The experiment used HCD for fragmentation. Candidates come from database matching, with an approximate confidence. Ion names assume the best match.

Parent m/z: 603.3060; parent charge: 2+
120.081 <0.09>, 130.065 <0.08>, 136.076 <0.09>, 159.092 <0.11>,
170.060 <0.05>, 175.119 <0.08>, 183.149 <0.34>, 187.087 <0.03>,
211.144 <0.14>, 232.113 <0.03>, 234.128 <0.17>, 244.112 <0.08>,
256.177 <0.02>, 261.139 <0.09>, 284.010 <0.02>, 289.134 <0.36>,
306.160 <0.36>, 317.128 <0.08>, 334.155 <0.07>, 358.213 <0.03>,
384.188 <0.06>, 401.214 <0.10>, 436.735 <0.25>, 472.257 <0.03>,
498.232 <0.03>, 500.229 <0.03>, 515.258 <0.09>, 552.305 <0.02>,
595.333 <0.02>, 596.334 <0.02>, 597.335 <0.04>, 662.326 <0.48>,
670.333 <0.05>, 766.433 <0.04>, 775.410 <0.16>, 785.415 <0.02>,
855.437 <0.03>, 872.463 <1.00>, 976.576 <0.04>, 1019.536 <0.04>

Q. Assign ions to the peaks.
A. 175.119 y1 | 401.214 y3 | 515.258 y4 | 662.326 y5 | 775.410 y6 | 872.463 y7 | 436.735 y7++ | 1019.536 y8 | 334.155 b2 | 384.188 y3-NH3 | 498.232 y4-NH3 | 855.437 y7-NH3 | 306.160 a2 | 183.149 int. PI-CO | 211.144 int. PI | 358.213 int. FPI | 472.257 int. PIFN | 120.081 immonium F | 159.092 immonium W

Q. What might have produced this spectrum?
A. WFPIFNPER
Confidence: 99%
Alternatives: n/a

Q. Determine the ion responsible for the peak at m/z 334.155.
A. The m/z 334.155 peak is b2, meaning the first 2 residues (WF), charge 1+.

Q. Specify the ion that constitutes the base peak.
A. Peak m/z 872.463 -> y7: the last 7 residues (PIFNPER), charge 1+.

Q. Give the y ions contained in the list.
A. y1, y3, y4, y5, y6, y7 and y8.

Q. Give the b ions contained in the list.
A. b2.